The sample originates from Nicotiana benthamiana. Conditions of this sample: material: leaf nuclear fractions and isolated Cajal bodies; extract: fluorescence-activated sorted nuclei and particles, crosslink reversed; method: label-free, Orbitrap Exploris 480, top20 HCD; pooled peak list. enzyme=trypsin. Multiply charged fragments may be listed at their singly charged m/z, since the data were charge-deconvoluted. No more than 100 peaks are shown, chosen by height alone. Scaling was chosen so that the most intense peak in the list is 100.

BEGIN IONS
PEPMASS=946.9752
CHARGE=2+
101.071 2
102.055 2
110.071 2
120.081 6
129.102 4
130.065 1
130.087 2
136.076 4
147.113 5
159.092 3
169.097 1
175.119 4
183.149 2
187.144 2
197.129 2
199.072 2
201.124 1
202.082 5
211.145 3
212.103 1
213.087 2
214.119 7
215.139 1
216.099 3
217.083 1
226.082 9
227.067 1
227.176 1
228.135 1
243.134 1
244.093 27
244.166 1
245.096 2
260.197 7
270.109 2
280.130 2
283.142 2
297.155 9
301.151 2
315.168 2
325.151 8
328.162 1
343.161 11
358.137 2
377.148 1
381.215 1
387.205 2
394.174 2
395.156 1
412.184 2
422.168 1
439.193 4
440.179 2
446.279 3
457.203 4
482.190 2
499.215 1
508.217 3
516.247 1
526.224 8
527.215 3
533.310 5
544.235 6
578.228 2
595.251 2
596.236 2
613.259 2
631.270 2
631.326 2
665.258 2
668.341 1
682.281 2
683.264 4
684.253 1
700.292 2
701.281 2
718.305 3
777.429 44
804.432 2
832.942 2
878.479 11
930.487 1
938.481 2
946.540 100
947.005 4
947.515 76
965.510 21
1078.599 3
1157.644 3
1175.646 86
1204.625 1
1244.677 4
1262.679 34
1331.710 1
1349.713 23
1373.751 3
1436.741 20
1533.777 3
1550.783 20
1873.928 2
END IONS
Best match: unassigned
Precursor neutral mass: 1891.936 Da